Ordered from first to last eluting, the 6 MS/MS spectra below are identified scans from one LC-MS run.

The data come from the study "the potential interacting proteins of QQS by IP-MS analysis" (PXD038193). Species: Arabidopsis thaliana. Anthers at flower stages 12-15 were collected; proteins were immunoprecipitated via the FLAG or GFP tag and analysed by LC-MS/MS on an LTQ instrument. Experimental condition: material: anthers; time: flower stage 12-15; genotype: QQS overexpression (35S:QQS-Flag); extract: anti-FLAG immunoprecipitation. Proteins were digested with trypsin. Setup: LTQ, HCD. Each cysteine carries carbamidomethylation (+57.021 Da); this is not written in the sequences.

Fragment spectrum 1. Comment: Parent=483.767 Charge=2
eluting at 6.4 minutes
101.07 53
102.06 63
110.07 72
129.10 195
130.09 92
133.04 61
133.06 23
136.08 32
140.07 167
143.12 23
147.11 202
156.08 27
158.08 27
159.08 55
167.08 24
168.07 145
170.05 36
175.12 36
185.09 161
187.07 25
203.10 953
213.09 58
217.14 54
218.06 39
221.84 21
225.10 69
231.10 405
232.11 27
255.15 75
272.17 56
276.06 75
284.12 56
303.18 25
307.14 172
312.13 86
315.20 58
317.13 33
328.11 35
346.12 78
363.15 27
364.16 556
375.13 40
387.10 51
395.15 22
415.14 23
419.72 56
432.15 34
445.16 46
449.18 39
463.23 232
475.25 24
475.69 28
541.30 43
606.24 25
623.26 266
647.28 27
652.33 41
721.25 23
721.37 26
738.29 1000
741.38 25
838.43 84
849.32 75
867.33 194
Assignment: KPAEPEPAK
Probability: 0.90
Modifications: none
Share of listed intensity explained: 13%
Residues whose order the peaks leave open: A3-E4, P5-E6, P7-A8
Interpreted peaks:
101.07 53 [?]
102.06 63 [E immonium]
110.07 72 [?]
129.10 195 [y1-H2O]
130.09 92 [y1-NH3]
133.04 61 [?]
133.06 23 [?]
136.08 32 [?]
140.07 167 [?]
143.12 23 [?]
147.11 202 [y1]
156.08 27 [?]
158.08 27 [?]
159.08 55 [?]
167.08 24 [?]
168.07 145 [?]
170.05 36 [?]
175.12 36 [?]
185.09 161 [?]
187.07 25 [?]
203.10 953 [?]
213.09 58 [?]
217.14 54 [?]
218.06 39 [?]
221.84 21 [?]
225.10 69 [?]
231.10 405 [?]
232.11 27 [?]
255.15 75 [?]
272.17 56 [?]
276.06 75 [?]
284.12 56 [?]
303.18 25 [?]
307.14 172 [?]
312.13 86 [?]
315.20 58 [y3]
317.13 33 [?]
328.11 35 [?]
346.12 78 [?]
363.15 27 [?]
364.16 556 [?]
375.13 40 [?]
387.10 51 [?]
395.15 22 [?]
415.14 23 [?]
419.72 56 [y8++]
432.15 34 [?]
445.16 46 [?]
449.18 39 [?]
463.23 232 [?]
475.25 24 [precursor-NH3++]
475.69 28 [?]
541.30 43 [y5]
606.24 25 [?]
623.26 266 [?]
647.28 27 [?]
652.33 41 [b6]
721.25 23 [?]
721.37 26 [?]
738.29 1000 [?]
741.38 25 [y7]
838.43 84 [y8]
849.32 75 [?]
867.33 194 [?]
Probably co-isolated: TEDCVGCK [z=2] - b2 231.10, y2 307.14, b3 346.12, y3 364.16, y4 463.23, y5 623.26, y6 738.29, y7 867.33

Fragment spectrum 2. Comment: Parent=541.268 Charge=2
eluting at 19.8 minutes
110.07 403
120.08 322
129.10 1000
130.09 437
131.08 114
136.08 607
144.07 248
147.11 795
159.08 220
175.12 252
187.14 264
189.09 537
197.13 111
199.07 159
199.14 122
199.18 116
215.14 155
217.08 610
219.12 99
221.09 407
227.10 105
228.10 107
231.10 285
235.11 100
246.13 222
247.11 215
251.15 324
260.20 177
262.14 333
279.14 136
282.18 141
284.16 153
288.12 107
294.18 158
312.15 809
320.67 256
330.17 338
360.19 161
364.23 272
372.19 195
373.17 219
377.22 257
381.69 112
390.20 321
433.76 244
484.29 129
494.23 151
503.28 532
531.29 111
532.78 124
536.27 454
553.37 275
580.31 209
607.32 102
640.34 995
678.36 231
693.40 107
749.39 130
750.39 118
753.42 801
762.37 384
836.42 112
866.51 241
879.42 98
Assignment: TGSSAFNELR
Probability: 0.90
Modifications: none
Share of listed intensity explained: 9%
Residues whose order the peaks leave open: T1-G2, N7-L9
Interpreted peaks:
110.07 403 [?]
120.08 322 [F immonium]
129.10 1000 [?]
130.09 437 [?]
131.08 114 [a2]
136.08 607 [?]
144.07 248 [?]
147.11 795 [?]
159.08 220 [b2]
175.12 252 [y1]
187.14 264 [?]
189.09 537 [?]
197.13 111 [?]
199.07 159 [?]
199.14 122 [?]
199.18 116 [?]
215.14 155 [?]
217.08 610 [?]
219.12 99 [?]
221.09 407 [?]
227.10 105 [?]
228.10 107 [b3-H2O]
231.10 285 [?]
235.11 100 [?]
246.13 222 [?]
247.11 215 [?]
251.15 324 [?]
260.20 177 [?]
262.14 333 [?]
279.14 136 [?]
282.18 141 [?]
284.16 153 [?]
288.12 107 [?]
294.18 158 [?]
312.15 809 [?]
320.67 256 [?]
330.17 338 [?]
360.19 161 [?]
364.23 272 [?]
372.19 195 [?]
373.17 219 [?]
377.22 257 [?]
381.69 112 [?]
390.20 321 [?]
433.76 244 [?]
484.29 129 [?]
494.23 151 [?]
503.28 532 [?]
531.29 111 [y4]
532.78 124 [?]
536.27 454 [?]
553.37 275 [?]
580.31 209 [?]
607.32 102 [?]
640.34 995 [?]
678.36 231 [y5]
693.40 107 [?]
749.39 130 [y6]
750.39 118 [?]
753.42 801 [?]
762.37 384 [?]
836.42 112 [y7]
866.51 241 [?]
879.42 98 [?]

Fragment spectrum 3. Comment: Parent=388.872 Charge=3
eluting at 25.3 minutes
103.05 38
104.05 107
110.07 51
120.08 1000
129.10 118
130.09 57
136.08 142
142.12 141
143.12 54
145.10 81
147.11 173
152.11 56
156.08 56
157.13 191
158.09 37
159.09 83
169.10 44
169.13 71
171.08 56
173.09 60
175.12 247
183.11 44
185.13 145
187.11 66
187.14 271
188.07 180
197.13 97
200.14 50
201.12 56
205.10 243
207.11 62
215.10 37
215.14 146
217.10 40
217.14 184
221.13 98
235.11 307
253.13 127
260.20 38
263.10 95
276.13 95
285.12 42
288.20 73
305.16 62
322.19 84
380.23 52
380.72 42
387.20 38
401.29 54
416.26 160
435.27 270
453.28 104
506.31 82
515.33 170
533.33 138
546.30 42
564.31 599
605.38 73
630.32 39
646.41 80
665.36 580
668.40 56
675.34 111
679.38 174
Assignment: FSDFAVHTIK
Probability: 0.90
Modifications: none
Share of listed intensity explained: 23%
Residues whose order the peaks leave open: F1-S2, D3-F4, A5-T8
Interpreted peaks:
103.05 38 [?]
104.05 107 [?]
110.07 51 [H immonium]
120.08 1000 [F immonium]
129.10 118 [y1-H2O]
130.09 57 [y1-NH3]
136.08 142 [?]
142.12 141 [?]
143.12 54 [?]
145.10 81 [?]
147.11 173 [y1]
152.11 56 [?]
156.08 56 [?]
157.13 191 [?]
158.09 37 [?]
159.09 83 [?]
169.10 44 [?]
169.13 71 [?]
171.08 56 [?]
173.09 60 [?]
175.12 247 [?]
183.11 44 [?]
185.13 145 [?]
187.11 66 [?]
187.14 271 [?]
188.07 180 [?]
197.13 97 [?]
200.14 50 [?]
201.12 56 [?]
205.10 243 [?]
207.11 62 [a2]
215.10 37 [?]
215.14 146 [?]
217.10 40 [b2-H2O]
217.14 184 [?]
221.13 98 [?]
235.11 307 [b2]
253.13 127 [?]
260.20 38 [y2]
263.10 95 [?]
276.13 95 [?]
285.12 42 [?]
288.20 73 [?]
305.16 62 [?]
322.19 84 [?]
380.23 52 [?]
380.72 42 [?]
387.20 38 [?]
401.29 54 [?]
416.26 160 [?]
435.27 270 [?]
453.28 104 [?]
506.31 82 [?]
515.33 170 [?]
533.33 138 [?]
546.30 42 [?]
564.31 599 [?]
605.38 73 [?]
630.32 39 [?]
646.41 80 [?]
665.36 580 [?]
668.40 56 [y6]
675.34 111 [?]
679.38 174 [?]

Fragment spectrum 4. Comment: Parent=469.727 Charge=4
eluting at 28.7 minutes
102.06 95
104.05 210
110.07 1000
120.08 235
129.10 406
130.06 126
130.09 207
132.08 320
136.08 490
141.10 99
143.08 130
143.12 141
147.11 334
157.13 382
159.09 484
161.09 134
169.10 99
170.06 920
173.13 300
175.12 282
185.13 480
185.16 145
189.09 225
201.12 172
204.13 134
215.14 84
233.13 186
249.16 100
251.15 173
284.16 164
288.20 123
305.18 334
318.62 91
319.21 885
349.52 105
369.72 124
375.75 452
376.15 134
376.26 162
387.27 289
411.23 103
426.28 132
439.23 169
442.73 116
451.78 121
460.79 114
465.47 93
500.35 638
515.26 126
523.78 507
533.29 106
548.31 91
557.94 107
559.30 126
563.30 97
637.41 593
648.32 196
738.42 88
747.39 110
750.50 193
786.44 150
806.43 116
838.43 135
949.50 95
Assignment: WEEAHEPLHVDIDTGK
Probability: 0.90
Modifications: none
Share of listed intensity explained: 24%
Residues whose order the peaks leave open: W1-L8, I12-D13
Interpreted peaks:
102.06 95 [E immonium]
104.05 210 [?]
110.07 1000 [H immonium]
120.08 235 [?]
129.10 406 [y1-H2O]
130.06 126 [?]
130.09 207 [y1-NH3]
132.08 320 [?]
136.08 490 [?]
141.10 99 [?]
143.08 130 [?]
143.12 141 [?]
147.11 334 [y1]
157.13 382 [?]
159.09 484 [W immonium]
161.09 134 [?]
169.10 99 [?]
170.06 920 [?]
173.13 300 [?]
175.12 282 [?]
185.13 480 [?]
185.16 145 [?]
189.09 225 [?]
201.12 172 [?]
204.13 134 [y2]
215.14 84 [?]
233.13 186 [?]
249.16 100 [?]
251.15 173 [?]
284.16 164 [?]
288.20 123 [?]
305.18 334 [y3]
318.62 91 [?]
319.21 885 [?]
349.52 105 [?]
369.72 124 [?]
375.75 452 [?]
376.15 134 [?]
376.26 162 [?]
387.27 289 [?]
411.23 103 [?]
426.28 132 [?]
439.23 169 [?]
442.73 116 [y8++]
451.78 121 [?]
460.79 114 [?]
465.47 93 [precursor-NH3++++]
500.35 638 [?]
515.26 126 [?]
523.78 507 [?]
533.29 106 [y5]
548.31 91 [?]
557.94 107 [?]
559.30 126 [?]
563.30 97 [?]
637.41 593 [?]
648.32 196 [y6]
738.42 88 [?]
747.39 110 [y7]
750.50 193 [?]
786.44 150 [?]
806.43 116 [?]
838.43 135 [?]
949.50 95 [?]

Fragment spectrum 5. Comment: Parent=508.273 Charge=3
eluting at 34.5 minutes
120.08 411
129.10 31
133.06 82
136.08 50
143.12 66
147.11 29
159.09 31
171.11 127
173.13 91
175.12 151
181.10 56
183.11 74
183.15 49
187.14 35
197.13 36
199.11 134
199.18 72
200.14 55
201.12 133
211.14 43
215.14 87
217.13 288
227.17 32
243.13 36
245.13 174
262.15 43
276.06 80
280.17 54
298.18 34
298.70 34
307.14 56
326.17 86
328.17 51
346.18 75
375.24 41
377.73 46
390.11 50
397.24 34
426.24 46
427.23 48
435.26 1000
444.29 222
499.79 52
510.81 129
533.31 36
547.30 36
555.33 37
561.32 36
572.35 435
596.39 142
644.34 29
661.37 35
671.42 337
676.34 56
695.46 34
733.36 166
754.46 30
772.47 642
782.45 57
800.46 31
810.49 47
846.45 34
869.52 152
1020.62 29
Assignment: DCNIPLDVPVKPR
Probability: 0.90
Modifications: only the fixed ones
Share of listed intensity explained: 10%
Residues whose order the peaks leave open: D1-C2, P5-L6, D7-V8, P9-P12
Interpreted peaks:
120.08 411 [?]
129.10 31 [?]
133.06 82 [?]
136.08 50 [?]
143.12 66 [?]
147.11 29 [?]
159.09 31 [?]
171.11 127 [?]
173.13 91 [?]
175.12 151 [y1]
181.10 56 [?]
183.11 74 [?]
183.15 49 [?]
187.14 35 [?]
197.13 36 [?]
199.11 134 [?]
199.18 72 [?]
200.14 55 [?]
201.12 133 [?]
211.14 43 [?]
215.14 87 [?]
217.13 288 [?]
227.17 32 [?]
243.13 36 [?]
245.13 174 [?]
262.15 43 [?]
276.06 80 [b2]
280.17 54 [?]
298.18 34 [?]
298.70 34 [y5++]
307.14 56 [?]
326.17 86 [?]
328.17 51 [?]
346.18 75 [?]
375.24 41 [?]
377.73 46 [?]
390.11 50 [b3]
397.24 34 [?]
426.24 46 [?]
427.23 48 [?]
435.26 1000 [?]
444.29 222 [?]
499.79 52 [?]
510.81 129 [y9++]
533.31 36 [?]
547.30 36 [?]
555.33 37 [?]
561.32 36 [?]
572.35 435 [?]
596.39 142 [y5]
644.34 29 [?]
661.37 35 [?]
671.42 337 [?]
676.34 56 [?]
695.46 34 [?]
733.36 166 [?]
754.46 30 [?]
772.47 642 [?]
782.45 57 [?]
800.46 31 [?]
810.49 47 [y7]
846.45 34 [?]
869.52 152 [?]
1020.62 29 [y9]
Probably co-isolated: FPTVQGIVR [z=2] - b2 245.13, b3 346.18, y4 444.29, y5 572.35, y6 671.42, y7 772.47, y8 869.52

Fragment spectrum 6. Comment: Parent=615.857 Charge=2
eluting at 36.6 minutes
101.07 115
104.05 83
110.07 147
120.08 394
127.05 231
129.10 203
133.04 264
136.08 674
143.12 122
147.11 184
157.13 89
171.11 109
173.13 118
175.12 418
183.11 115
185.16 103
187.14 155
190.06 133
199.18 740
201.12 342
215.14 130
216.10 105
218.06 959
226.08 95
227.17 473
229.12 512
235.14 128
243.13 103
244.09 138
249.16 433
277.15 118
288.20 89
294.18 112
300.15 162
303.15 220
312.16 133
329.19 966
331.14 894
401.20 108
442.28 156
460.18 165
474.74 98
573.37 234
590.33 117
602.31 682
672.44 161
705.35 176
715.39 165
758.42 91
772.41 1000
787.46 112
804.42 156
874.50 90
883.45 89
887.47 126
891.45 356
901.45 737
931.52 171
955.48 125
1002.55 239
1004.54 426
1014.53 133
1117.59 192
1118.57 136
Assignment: LILSVDNTLSR
Probability: 0.99
Modifications: none
Share of listed intensity explained: 17%
Residues whose order the peaks leave open: N7-S10
Interpreted peaks:
101.07 115 [?]
104.05 83 [?]
110.07 147 [?]
120.08 394 [?]
127.05 231 [?]
129.10 203 [?]
133.04 264 [?]
136.08 674 [?]
143.12 122 [?]
147.11 184 [?]
157.13 89 [?]
171.11 109 [?]
173.13 118 [?]
175.12 418 [y1]
183.11 115 [?]
185.16 103 [?]
187.14 155 [?]
190.06 133 [?]
199.18 740 [a2]
201.12 342 [?]
215.14 130 [?]
216.10 105 [?]
218.06 959 [?]
226.08 95 [?]
227.17 473 [b2]
229.12 512 [?]
235.14 128 [?]
243.13 103 [?]
244.09 138 [?]
249.16 433 [?]
277.15 118 [?]
288.20 89 [?]
294.18 112 [?]
300.15 162 [?]
303.15 220 [?]
312.16 133 [?]
329.19 966 [?]
331.14 894 [?]
401.20 108 [?]
442.28 156 [?]
460.18 165 [?]
474.74 98 [?]
573.37 234 [?]
590.33 117 [y5]
602.31 682 [?]
672.44 161 [?]
705.35 176 [y6]
715.39 165 [?]
758.42 91 [?]
772.41 1000 [?]
787.46 112 [?]
804.42 156 [y7]
874.50 90 [?]
883.45 89 [?]
887.47 126 [?]
891.45 356 [y8]
901.45 737 [?]
931.52 171 [?]
955.48 125 [?]
1002.55 239 [?]
1004.54 426 [y9]
1014.53 133 [?]
1117.59 192 [?]
1118.57 136 [?]
Probably co-isolated: CGLEGICIPGR [z=2] - b2 218.06, y3 329.19, b3 331.14, y4 442.28, b4 460.18, y5 602.31, y6 715.39, y7 772.41, y8 901.45